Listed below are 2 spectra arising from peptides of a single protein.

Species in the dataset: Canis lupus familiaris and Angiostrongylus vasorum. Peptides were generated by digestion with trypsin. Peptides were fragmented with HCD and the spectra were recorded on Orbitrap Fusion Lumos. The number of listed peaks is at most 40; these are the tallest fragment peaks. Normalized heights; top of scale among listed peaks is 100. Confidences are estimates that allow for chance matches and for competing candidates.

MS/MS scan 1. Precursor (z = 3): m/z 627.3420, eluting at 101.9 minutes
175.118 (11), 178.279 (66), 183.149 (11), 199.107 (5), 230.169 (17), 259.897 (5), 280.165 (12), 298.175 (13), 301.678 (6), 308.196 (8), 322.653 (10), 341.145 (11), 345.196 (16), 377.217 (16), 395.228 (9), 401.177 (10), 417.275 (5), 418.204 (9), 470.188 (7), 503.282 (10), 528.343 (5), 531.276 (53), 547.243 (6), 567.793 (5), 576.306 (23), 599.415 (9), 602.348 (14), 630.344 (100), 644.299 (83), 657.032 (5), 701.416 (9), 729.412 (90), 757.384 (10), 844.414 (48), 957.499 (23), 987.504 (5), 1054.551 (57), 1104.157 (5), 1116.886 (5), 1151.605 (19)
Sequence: [TMT6plex]-DWVVPPLSIPENER, 99%
Peak identities: 175.118 (y1), 230.169 (tag ion), 280.165 (int(PLS-H2O)), 298.175 (int(PLS)), 308.196 (int(PPL)), 322.653 (y5 2+), 341.145 (int(PEN)), 345.196 (b1), 395.228 (int(PPLS)), 401.177 (y3-NH3), 418.204 (y3), 470.188 (int(PENE)), 503.282 (a2), 531.276 (b2), 547.243 (y4), 567.793 (y10-NH3 2+), 576.306 (y10 2+), 602.348 (a3), 630.344 (b3), 644.299 (y5), 701.416 (a4), 729.412 (b4), 757.384 (y6), 844.414 (y7), 957.499 (y8), 1054.551 (y9), 1151.605 (y10)

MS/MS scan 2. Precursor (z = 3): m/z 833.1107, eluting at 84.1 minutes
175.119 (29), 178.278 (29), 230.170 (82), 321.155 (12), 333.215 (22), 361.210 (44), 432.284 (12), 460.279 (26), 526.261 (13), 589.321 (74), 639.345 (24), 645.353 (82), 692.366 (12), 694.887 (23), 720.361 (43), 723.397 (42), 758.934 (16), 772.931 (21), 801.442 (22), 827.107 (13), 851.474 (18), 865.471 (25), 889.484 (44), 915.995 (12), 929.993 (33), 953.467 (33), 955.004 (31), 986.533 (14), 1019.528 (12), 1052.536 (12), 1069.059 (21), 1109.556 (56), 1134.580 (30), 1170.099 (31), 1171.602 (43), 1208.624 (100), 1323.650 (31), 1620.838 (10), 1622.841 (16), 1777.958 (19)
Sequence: [TMT6plex]-MVEMPK[TMT6plex]DVGVGQEITSYR, 99%
Peak identities: 175.119 (y1), 230.170 (tag ion), 321.155 (y2-NH3), 333.215 (a1), 361.210 (b1), 432.284 (a2), 460.279 (b2), 526.261 (y4), 589.321 (b3), 639.345 (y5), 645.353 (b7 2+), 692.366 (a4), 694.887 (b8 2+), 720.361 (b4), 723.397 (b9 2+), 772.931 (b10 2+), 801.442 (b11 2+), 827.107 (precursor-H2O 3+), 865.471 (b12 2+), 889.484 (y14 2+), 929.993 (b13 2+), 953.467 (y8), 955.004 (y15 2+), 986.533 (b14 2+), 1019.528 (y16 2+), 1052.536 (y9), 1069.059 (y17 2+), 1109.556 (y10), 1208.624 (y11), 1323.650 (y12), 1777.958 (y14)

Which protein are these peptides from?
hydroxyisourate hydrolase (LOC489647, A0A8C0MZB2, Canis lupus).

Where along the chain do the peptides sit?
DWVVPPLSIPENER (138-151), MVEMPKDVGVGQEITSYR (474-491).

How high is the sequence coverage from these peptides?
Residues covered: 32; residues in the protein: 770; coverage: 4%.